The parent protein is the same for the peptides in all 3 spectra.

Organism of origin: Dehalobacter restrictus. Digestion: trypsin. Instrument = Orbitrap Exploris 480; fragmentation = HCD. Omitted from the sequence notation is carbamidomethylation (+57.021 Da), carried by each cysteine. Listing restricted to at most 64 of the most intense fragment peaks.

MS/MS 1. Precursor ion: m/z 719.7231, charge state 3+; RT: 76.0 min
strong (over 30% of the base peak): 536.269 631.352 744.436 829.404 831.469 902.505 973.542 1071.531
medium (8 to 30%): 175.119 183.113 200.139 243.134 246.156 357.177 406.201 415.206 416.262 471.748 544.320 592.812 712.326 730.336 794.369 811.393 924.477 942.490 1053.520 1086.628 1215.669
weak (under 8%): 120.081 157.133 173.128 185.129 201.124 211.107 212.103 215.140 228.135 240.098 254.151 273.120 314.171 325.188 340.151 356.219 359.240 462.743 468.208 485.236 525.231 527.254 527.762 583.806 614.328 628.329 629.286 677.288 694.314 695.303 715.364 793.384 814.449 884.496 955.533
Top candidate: QVEQGSTVLELAASISQGLAR [0.99]
Explained peaks:
* 157.133 = LA-CO internal
* 173.128 = TV-CO internal
* 175.119 = y1
* 183.113 = TV-H2O internal
* 185.129 = LA internal
* 200.139 = a2
* 201.124 = TV internal
* 211.107 = b2-NH3
* 215.140 = LE-CO internal
* 228.135 = b2
* 243.134 = LE internal
* 246.156 = y2
* 273.120 = QGS internal
* 314.171 = ELA internal
* 340.151 = b3-NH3
* 356.219 = LEL internal
* 357.177 = b3
* 359.240 = y3
* 416.262 = y4
* 468.208 = b4-NH3
* 485.236 = b4
* 525.231 = b5-NH3
* 544.320 = y5
* 614.328 = y6-NH3
* 629.286 = b6
* 631.352 = y6
* 712.326 = b7-H2O
* 730.336 = b7
* 744.436 = y7
* 811.393 = b8-H2O
* 814.449 = y8-NH3
* 829.404 = b8
* 831.469 = y8
* 884.496 = y9-H2O
* 902.505 = y9
* 924.477 = b9-H2O
* 942.490 = b9
* 955.533 = y10-H2O
* 973.542 = y10
* 1053.520 = b10-H2O
* 1071.531 = b10
* 1086.628 = y11
* 1215.669 = y12

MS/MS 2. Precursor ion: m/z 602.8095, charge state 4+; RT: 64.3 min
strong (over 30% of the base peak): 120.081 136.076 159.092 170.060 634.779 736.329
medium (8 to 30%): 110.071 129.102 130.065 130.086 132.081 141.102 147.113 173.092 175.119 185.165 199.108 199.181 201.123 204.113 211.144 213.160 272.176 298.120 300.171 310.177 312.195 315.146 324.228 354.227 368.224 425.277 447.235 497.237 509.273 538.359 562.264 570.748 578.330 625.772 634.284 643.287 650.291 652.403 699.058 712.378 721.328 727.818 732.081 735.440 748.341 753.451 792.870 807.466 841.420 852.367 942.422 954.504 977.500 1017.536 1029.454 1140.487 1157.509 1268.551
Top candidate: TPIILNTALWQQSGHWDHYK [0.98]
Explained peaks:
* 110.071 = imm. H
* 129.102 = y1-H2O
* 130.086 = y1-NH3
* 136.076 = imm. Y
* 147.113 = y1
* 159.092 = imm. W
* 173.092 = TA internal
* 199.108 = b2
* 211.144 = PI internal
* 272.176 = LW-CO internal
* 300.171 = LW internal
* 310.177 = y2
* 312.195 = b3
* 315.146 = WQ internal
* 324.228 = PII internal
* 425.277 = b4
* 447.235 = y3
* 538.359 = b5
* 562.264 = y4
* 570.748 = y9-NH3++
* 634.284 = y10-H2O++
* 634.779 = y10-NH3++
* 643.287 = y10++
* 652.403 = b6
* 727.818 = y11-NH3++
* 735.440 = b7-H2O
* 736.329 = y11++
* 748.341 = y5
* 753.451 = b7
* 792.870 = y12++
* 807.466 = b8-NH3
* 942.422 = y7
* 1029.454 = y8
* 1140.487 = y9-NH3
* 1157.509 = y9
* 1268.551 = y10-NH3
Likely also present: HTPEGQAMLENFLYR (3+, m/z 602.63): y1 175.119, b6 650.291, y5 712.378, b7 721.328, y6 841.420, b8 852.367, y7 954.504

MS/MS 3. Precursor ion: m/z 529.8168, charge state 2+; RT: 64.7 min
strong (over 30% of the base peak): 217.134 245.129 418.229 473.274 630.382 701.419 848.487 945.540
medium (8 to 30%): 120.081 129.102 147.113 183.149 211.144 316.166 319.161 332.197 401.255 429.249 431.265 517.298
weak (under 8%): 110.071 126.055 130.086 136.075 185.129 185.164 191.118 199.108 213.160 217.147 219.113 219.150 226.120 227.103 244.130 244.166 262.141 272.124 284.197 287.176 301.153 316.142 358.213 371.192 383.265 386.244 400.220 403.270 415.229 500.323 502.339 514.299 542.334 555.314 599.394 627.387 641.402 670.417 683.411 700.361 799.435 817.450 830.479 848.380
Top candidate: IPFALVVGDK [0.99]
Explained peaks:
* 120.081 = imm. F
* 129.102 = y1-H2O
* 130.086 = y1-NH3
* 147.113 = y1
* 183.149 = a2
* 185.129 = AL internal
* 185.164 = LV-CO internal
* 191.118 = FA-CO internal
* 211.144 = b2
* 213.160 = LV internal
* 217.134 = PF-CO internal
* 219.113 = FA internal
* 244.130 = y2-H2O
* 245.129 = PF internal
* 262.141 = y2
* 272.124 = VGD internal
* 284.197 = ALV internal
* 301.153 = y3-H2O
* 316.166 = PFA internal
* 319.161 = y3
* 332.197 = FAL internal
* 358.213 = b3
* 371.192 = VVGD internal
* 383.265 = ALVV internal
* 400.220 = y4-H2O
* 401.255 = a4
* 418.229 = y4
* 429.249 = b4
* 431.265 = FALV internal
* 473.274 = y9++
* 517.298 = y5
* 542.334 = b5
* 627.387 = PFALVV internal
* 630.382 = y6
* 641.402 = b6
* 683.411 = y7-H2O
* 701.419 = y7
* 830.479 = y8-H2O
* 848.487 = y8
* 945.540 = y9

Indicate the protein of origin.
Threonine--tRNA ligase (thrS, A0A857DG65).

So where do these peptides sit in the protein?
QVEQGSTVLELAASISQGLAR (13-33), TPIILNTALWQQSGHWDHYK (294-313), IPFALVVGDK (588-597).

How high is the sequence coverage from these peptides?
8%, that is 51 of 641 residues.